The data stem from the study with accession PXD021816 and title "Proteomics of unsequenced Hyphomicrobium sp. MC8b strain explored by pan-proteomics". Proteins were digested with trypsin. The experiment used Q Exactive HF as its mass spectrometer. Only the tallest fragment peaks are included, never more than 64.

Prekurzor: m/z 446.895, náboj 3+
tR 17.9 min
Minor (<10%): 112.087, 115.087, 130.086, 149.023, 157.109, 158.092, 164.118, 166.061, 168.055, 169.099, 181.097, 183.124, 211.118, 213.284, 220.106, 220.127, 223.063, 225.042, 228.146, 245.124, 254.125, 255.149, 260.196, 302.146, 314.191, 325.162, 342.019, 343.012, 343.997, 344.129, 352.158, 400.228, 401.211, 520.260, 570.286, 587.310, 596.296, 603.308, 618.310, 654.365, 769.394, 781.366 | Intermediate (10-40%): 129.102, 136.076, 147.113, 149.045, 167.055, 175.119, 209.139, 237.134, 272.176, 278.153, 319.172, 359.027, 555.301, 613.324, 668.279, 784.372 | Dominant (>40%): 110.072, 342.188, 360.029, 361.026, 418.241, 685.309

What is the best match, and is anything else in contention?
RANPMDVHVGSR (very high)

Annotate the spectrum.
110.072  imm H
112.087  imm R-17
157.109  y1-18
158.092  y1-17
175.119  y1
209.139  VH-28 internal
211.118  b2-17
220.127  b4(2+)
228.146  b2
237.134  VH internal
245.124  y2-17
278.153  y5(2+)
302.146  y3-17
314.191  a3
319.172  y3
325.162  b3-17
342.188  b3
344.129  PMD internal
400.228  y4-18
401.211  y4-17
418.241  y4
555.301  y5
570.286  b5
654.365  y6
668.279  b6-17
685.309  b6
769.394  y7
784.372  b7

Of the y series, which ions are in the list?
y1, y3, y4, y5, y6 and y7.

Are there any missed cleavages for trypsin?
Missed sites: 1, after R1.